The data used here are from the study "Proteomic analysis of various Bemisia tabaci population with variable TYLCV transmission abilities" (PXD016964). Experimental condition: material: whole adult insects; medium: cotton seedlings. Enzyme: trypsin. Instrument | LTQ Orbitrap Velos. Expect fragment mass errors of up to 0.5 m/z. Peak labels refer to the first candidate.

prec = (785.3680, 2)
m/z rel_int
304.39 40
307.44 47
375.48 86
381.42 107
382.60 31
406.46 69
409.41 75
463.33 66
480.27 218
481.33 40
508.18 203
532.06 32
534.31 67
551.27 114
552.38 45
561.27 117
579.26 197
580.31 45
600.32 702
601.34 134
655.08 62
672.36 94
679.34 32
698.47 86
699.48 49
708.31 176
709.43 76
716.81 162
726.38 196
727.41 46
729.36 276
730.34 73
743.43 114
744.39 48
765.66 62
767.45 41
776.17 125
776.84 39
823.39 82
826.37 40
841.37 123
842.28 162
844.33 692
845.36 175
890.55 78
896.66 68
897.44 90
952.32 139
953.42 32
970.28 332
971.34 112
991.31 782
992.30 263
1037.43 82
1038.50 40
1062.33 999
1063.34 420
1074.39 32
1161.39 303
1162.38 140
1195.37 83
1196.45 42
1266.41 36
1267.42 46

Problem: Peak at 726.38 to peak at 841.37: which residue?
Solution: For a gap of 114.99, the match is aspartate (D), with residue mass 115.03.

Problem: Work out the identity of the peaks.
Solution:
600.32	y6
729.36	y7 +E
844.33	y8 +D
991.31	y9 +F
1062.33	y10 +A
1161.39	y11 +V
508.18	b5
579.26	b6 +A
726.38	b7 +F
841.37	b8 +D
970.28	b9 +E
1195.37	b12 +PGA
1266.41	b13 +A
826.37	y8-H2O
561.27	b6-H2O
708.31	b7-H2O
823.39	b8-H2O
952.32	b9-H2O
480.27	a5
551.27	a6
776.17	p-H2O^2+
580.31	b6 iso1
601.34	y6 iso1
709.43	b7-H2O iso1
727.41	b7 iso1
730.34	y7 iso1
845.36	y8 iso1
953.42	b9-H2O iso1
971.34	b9 iso1
992.30	y9 iso1
1063.34	y10 iso1
1162.38	y11 iso1
1196.45	b12 iso1

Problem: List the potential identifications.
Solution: GFGFVAFDEPGAAER - secure

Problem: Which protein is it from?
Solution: Polyadenylate-binding protein (BEMITA_LOCUS9316, A0A9P0F645), residues 235 to 249.

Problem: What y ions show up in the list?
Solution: y6, y7, y8, y9, y10 and y11.